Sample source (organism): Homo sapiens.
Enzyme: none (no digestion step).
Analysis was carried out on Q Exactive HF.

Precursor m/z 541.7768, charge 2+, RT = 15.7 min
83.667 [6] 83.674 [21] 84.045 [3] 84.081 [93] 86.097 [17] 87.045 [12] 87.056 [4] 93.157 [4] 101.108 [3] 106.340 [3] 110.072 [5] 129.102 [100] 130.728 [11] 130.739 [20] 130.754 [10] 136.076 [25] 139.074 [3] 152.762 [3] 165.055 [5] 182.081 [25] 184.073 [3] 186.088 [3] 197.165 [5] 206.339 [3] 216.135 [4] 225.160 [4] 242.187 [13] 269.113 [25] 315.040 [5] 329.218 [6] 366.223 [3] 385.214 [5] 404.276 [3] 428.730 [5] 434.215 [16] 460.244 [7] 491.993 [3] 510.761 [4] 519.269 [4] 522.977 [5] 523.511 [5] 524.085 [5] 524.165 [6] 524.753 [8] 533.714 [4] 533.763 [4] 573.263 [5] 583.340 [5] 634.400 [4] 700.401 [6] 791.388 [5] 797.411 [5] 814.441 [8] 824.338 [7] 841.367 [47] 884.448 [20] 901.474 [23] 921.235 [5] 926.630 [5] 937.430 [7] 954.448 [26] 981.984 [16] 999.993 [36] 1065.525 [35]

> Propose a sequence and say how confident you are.
KLSKENNSY
How sure: near certain, 99%

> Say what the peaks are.
84.081 = Imm-K-NH3, 841.367 = y7, 954.448 = y8, 136.076 = Imm-Y, 182.081 = y1, 269.113 = y2, 901.474 = b8, 884.448 = b8-NH3, 86.097 = Imm-L/I, 242.187 = b2, 814.441 = b7, 937.430 = y8-NH3, 824.338 = y7-NH3, 329.218 = b3, 700.401 = b6, 797.411 = b7-NH3, 225.160 = b2-NH3, 87.056 = Imm-N, 101.108 = a1, 84.045 = Imm-E-H2O

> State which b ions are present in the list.
b2, b3, b6, b7 and b8.